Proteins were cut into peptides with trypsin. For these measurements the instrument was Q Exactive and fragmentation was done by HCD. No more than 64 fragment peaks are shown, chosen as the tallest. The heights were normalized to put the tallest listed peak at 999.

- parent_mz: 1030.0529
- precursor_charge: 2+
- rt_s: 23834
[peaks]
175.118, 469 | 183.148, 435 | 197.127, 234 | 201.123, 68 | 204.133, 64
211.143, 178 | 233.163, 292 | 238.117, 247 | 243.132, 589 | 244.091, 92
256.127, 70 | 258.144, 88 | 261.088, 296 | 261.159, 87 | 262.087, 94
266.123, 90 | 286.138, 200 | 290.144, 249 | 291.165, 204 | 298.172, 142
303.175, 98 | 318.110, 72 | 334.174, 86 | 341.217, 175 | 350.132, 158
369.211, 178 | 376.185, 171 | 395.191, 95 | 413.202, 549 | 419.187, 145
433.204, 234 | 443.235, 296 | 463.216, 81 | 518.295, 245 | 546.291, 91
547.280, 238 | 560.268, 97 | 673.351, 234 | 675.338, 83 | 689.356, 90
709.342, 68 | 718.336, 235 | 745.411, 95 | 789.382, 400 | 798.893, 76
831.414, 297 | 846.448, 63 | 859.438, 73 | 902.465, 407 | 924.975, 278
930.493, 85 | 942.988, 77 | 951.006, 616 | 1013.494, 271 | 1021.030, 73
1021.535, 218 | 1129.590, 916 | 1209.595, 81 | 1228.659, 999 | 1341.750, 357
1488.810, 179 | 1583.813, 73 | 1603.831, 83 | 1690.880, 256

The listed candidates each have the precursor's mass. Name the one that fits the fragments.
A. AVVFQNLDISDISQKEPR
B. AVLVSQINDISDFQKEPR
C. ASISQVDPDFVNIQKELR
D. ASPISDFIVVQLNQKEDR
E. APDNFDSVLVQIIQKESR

Result: D, ASPISDFIVVQLNQKEDR. Matched b and y fragment ions: 2 for A, 2 for B, 3 for C, 20 for D and 2 for E.

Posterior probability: 90%
Assignments: 175.12 y1, 290.14 y2, 419.19 y3, 547.28 y4, 675.34 y5, 789.38 y6, 902.47 y7, 1129.59 y9, 1228.66 y10, 1341.75 y11, 1488.81 y12, 1603.83 y13, 1690.88 y14, 951.01 y16^2+, 256.13 b3, 369.21 b4, 718.34 b7, 831.41 b8, 930.49 b9, 942.99 b17^2+, 1013.49 y8-17, 238.12 b3-18, 341.22 a4, 1021.03 precursor-18^2+, 1021.54 precursor-17^2+, 183.15 internal PI-28, 201.12 internal IS, 211.14 internal PI, 258.14 internal KE, 298.17 internal SPI, 350.13 internal SDF, 413.20 internal PISD, 560.27 internal PISDF, 673.35 internal PISDFI
Looks chimeric with: FLDGIYVSNKETIDAMEI (2+, m/z 1029.51): 261.16 b2, 376.19 b3, 433.20 b4, 463.22 y4, 546.29 b5